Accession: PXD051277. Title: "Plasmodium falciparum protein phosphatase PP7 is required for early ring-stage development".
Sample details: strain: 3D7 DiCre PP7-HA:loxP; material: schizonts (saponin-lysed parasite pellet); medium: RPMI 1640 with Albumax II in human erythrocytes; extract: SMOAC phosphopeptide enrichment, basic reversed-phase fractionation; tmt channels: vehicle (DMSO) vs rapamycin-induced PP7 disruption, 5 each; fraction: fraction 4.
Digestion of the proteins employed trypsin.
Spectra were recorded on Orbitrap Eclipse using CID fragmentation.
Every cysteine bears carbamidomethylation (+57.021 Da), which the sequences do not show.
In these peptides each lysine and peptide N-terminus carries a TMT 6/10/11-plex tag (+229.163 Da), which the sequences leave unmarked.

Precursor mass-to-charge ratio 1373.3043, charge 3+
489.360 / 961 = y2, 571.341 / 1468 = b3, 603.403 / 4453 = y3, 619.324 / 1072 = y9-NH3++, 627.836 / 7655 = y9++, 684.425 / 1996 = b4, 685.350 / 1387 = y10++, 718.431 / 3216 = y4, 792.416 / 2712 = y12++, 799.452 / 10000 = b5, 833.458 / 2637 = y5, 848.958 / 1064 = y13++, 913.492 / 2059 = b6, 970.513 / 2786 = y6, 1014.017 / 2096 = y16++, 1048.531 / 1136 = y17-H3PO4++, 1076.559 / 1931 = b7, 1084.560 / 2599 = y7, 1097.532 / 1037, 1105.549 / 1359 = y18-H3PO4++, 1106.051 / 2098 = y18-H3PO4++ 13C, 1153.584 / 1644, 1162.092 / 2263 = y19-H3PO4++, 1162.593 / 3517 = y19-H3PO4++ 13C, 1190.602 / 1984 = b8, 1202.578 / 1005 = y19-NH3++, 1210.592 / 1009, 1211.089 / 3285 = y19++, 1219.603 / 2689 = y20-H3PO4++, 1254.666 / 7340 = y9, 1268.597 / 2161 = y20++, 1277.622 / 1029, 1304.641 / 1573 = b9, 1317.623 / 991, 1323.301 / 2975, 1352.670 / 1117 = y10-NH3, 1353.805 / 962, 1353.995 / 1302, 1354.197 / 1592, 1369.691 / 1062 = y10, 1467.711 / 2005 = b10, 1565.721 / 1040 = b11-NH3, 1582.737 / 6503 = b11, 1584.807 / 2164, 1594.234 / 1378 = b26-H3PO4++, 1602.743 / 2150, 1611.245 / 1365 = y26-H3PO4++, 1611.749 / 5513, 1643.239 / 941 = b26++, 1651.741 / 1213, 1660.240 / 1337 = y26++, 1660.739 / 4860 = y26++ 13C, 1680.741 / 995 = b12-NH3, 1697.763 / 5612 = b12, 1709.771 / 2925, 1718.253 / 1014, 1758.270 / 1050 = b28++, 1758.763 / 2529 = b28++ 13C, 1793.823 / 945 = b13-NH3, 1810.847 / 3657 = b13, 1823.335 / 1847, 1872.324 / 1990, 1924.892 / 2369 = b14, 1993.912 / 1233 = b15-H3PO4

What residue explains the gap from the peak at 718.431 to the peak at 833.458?
The step is 115.027; aspartate (D) has residue mass 115.027 and matches it.

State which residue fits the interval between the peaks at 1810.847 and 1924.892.
The separation is 114.045, consistent with asparagine (N) at residue mass 114.043.

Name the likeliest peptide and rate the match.
NNIIDNYNNYDDINS[Phospho]SNEITIDGLNHDDNIK, 0.85; NNIIDNYNNYDDINSS[Phospho]NEITIDGLNHDDNIK, 0.15
The peaks do not settle the modification site.